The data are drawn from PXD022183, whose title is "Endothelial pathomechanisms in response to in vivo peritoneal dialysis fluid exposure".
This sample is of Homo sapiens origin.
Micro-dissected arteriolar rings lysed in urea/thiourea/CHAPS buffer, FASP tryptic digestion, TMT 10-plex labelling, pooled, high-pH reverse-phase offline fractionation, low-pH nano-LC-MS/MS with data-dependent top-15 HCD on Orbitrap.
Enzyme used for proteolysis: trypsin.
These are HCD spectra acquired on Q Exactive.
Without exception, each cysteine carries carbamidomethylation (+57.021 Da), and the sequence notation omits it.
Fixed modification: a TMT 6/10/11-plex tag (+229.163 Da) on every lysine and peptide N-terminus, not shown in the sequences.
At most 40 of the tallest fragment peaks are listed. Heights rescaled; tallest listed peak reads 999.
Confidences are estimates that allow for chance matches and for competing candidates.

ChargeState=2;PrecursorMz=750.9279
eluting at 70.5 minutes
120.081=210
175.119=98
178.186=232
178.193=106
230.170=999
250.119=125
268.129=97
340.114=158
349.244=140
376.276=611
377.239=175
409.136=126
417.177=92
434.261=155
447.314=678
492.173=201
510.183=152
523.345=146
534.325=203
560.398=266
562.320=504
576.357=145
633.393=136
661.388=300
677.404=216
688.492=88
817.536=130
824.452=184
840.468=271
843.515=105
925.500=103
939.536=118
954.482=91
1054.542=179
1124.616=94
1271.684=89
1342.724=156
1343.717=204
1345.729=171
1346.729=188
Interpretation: FGQVYTEAK
Posterior probability: 0.99
Precursor error: +1.5 ppm | Share of listed intensity explained: 64% | Protein match: Dolichyl-diphosphooligosaccharide--protein glycosyltransferase subunit STT3A (STT3A, P46977) | Organism: Homo sapiens | Neutral mass: 1499.841 Da
Fragment matches: y1 (376.276); y2 (447.314); y3 (576.357); y4 (677.404); y5 (840.468); y6 (939.536); y8 (1124.616); b1 (377.239); b2 (434.261); b3 (562.320); b4 (661.388); b5 (824.452); b6 (925.500); b7 (1054.542); a1 (349.244); a3 (534.325); a4 (633.393); F immonium (120.081); tag ion (230.170)